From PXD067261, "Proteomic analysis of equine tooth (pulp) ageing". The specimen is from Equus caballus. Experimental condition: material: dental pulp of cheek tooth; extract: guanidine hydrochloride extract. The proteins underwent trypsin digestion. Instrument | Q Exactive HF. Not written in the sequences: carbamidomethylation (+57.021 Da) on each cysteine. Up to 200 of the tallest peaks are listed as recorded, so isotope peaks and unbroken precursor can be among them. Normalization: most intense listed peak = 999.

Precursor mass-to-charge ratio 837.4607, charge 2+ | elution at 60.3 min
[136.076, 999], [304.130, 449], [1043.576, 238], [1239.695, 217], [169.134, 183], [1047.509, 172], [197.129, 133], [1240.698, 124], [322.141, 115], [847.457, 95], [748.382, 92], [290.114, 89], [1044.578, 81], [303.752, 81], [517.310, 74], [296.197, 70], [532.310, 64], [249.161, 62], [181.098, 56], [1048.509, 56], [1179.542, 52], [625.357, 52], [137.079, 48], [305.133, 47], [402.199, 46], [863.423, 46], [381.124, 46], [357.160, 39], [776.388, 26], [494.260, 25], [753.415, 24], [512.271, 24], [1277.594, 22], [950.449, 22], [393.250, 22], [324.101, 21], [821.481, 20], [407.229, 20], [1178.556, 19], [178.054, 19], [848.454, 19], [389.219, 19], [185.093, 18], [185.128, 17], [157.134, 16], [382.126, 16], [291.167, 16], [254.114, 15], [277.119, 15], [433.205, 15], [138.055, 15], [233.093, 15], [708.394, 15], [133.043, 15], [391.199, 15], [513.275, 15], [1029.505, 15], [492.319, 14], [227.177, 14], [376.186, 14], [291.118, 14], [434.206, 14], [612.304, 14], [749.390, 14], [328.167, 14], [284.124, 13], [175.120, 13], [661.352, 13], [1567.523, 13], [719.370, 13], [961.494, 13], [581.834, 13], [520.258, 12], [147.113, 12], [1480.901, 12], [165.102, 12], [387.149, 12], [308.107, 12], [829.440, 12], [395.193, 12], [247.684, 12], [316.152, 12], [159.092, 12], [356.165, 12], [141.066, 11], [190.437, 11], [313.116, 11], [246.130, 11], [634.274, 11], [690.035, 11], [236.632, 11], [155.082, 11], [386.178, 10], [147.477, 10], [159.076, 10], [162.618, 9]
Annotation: 136.076: Imm-Y, 137.079: Imm-Y M+1, 141.066: b2-18, 147.113: y1, 159.076: b2, 169.134: internal-PV-28, 197.129: internal-PV, 291.167: y3, 296.197: internal-VPV, 304.130: b3-18, 305.133: b3-18 M+1, 316.152: internal-VSE, 322.141: b3, 393.250: internal-PVPV, 402.199: y4-17, 492.319: internal-PVPVV, 512.271: internal-PVVSE, 513.275: internal-PVVSE M+1, 532.310: y5, 625.357: internal-PVVSEL, 661.352: y6, 748.382: y7, 749.390: y7 M+1, 829.440: y8-18, 847.457: y8, 848.454: y8 M+1, 1043.576: y10, 1044.578: y10 M+1, 1239.695: y12, 1240.698: y12 M+1
Top hit: GTYIPVPVVSELQSGK (99%)
Modifications: none
Elemental formula: C76H124N18O24
Calculated monoisotopic mass: 1672.9036 Da
Mass error: +1.9 ppm
Share of listed intensity explained: 67%
Bonds covered: 10 of 15
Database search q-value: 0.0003
Taxon: Equus caballus
Observed mass: 1672.907 Da
Another precursor seems to contribute: YCGLPGEYWLGNDK/2 at m/z 836.38, with 324.101: b2, 376.186: y3, 381.124: b3, 433.205: y4, 1178.556: y10